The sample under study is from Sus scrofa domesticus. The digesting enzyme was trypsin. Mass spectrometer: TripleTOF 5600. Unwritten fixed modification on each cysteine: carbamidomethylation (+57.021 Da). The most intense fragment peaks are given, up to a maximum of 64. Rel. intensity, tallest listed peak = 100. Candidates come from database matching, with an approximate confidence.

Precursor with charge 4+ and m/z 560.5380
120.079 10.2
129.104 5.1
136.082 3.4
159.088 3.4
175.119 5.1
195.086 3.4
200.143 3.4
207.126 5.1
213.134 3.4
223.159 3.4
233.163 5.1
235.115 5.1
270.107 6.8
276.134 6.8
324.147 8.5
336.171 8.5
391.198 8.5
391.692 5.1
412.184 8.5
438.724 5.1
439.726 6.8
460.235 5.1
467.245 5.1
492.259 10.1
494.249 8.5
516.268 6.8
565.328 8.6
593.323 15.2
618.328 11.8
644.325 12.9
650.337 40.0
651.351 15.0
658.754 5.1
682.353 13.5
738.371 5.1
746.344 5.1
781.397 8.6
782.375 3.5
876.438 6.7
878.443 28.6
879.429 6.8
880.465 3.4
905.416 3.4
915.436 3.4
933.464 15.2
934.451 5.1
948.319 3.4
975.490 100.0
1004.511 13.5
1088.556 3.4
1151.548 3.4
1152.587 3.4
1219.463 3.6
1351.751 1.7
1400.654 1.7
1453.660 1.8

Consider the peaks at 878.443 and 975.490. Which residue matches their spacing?
The residue mass of proline (P) is 97.053, which matches the gap of 97.047.

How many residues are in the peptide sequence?
20 residues.

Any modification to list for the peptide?
None.

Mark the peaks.
y1 +R at 175.119, y4 +GFH at 516.268, y5 +Q at 644.325, y6 +H at 781.397, y6 2+ at 391.198, y7 +P at 878.443, y7 2+ at 439.726, y8 +P at 975.490, y9 +L at 1088.556, y10 2+ +F at 618.328, y12 2+ +GA at 682.353, b2 +WH at 324.147, b4 +LG at 494.249, b5 +V at 593.323, b6 +G at 650.337, b8 +PE at 876.438, b8 2+ at 438.724, b9 +G at 933.464, b10 +A at 1004.511, b11 +F at 1151.548, y13-NH3 2+ at 738.371, b9-H2O at 915.436, a5 at 565.328, int(GAF) at 276.134, int(PPHQ) at 460.235, F immonium at 120.079

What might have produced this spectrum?
WHLGVGPEGAFLPPHQGFHR
Certainty: 0.98
Lower-ranked matches: none

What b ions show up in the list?
b2, b4, b5, b6, b8, b9, b10 and b11.